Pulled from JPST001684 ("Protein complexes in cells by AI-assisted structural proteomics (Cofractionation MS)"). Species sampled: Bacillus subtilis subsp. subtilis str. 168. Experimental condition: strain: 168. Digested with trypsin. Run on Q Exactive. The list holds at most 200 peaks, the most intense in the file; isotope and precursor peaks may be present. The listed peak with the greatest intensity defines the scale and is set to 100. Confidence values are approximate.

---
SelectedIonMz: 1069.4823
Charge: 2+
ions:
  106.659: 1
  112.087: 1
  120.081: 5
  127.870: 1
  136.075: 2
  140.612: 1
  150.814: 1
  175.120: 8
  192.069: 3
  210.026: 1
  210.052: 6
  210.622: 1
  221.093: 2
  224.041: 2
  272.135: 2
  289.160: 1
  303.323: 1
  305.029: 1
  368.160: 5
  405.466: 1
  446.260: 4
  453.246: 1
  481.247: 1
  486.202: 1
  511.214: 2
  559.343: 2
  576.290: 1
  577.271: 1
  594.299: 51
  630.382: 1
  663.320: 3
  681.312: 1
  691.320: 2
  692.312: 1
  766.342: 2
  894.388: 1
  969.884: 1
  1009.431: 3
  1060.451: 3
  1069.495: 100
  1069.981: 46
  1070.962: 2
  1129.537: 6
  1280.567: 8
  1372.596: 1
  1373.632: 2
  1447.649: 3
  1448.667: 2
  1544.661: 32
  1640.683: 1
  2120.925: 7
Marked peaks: 175.12 = y1, 289.16 = y2, 594.30 = y5, 766.34 = y7, 1009.43 = y9, 1280.57 = y11, 221.09 = b2, 368.16 = b3, 481.25 = b4, 1129.54 = b9, 1372.60 = b11, 1544.66 = b13, 272.14 = y2-NH3, 576.29 = y5-H2O, 577.27 = y5-NH3, 691.32 = y6-H2O, 692.31 = y6-NH3, 1640.68 = y14-NH3, 453.25 = a4, 112.09 = Imm-R-NH3, 120.08 = Imm-F, 136.08 = Imm-Y
Peptide: YGFIYVDRDNEGN[Deamidated]GTFNR (almost certain)
Mods: deamidation on N13
Calculated mass: 2136.9501 Da
Mass error: -0.0 ppm
Cleavages seen: 9 of 17
Protein: Aryl-phospho-beta-D-glucosidase BglH (bglH, P40740)
Organism: Bacillus subtilis